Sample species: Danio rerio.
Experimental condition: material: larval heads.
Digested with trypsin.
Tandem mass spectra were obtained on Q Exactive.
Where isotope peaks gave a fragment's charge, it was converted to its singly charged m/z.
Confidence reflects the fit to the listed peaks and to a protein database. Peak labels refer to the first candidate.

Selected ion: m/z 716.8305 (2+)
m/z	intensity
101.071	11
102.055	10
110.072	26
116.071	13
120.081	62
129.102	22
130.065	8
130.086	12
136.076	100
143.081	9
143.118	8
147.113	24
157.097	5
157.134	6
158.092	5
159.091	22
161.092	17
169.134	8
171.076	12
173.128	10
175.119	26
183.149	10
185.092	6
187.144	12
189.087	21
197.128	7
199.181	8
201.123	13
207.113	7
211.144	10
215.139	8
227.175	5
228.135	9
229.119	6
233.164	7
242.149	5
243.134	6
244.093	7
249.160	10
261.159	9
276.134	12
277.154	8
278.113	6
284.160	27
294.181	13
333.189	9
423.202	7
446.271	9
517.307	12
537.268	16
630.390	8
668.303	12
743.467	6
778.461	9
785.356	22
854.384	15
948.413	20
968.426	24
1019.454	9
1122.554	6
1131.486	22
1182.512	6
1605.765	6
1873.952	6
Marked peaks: {"147.113": "y1 +K", "294.181": "y2 +F", "537.268": "y4 +NE", "668.303": "y5 +M", "854.384": "y6 +W", "968.426": "y7 +N", "1131.486": "y8 +Y", "189.087": "b2 +ST", "129.102": "y1-H2O", "130.086": "y1-NH3", "277.154": "y2-NH3", "171.076": "b2-H2O", "284.160": "b3-H2O", "161.092": "a2", "187.144": "internal TL-CO", "197.128": "internal TL-H2O", "215.139": "internal TL", "244.093": "internal NE", "278.113": "internal YN", "102.055": "E immonium", "120.081": "F immonium", "136.076": "Y immonium", "159.091": "W immonium"}
Sequence: STLYNWMNEFK (almost certain, 99%)
Elemental formula: C66H93N15O19S
Species: Danio rerio
Precursor neutral mass: 1431.646 Da
Order taken from the database: S1-T2, N8-E9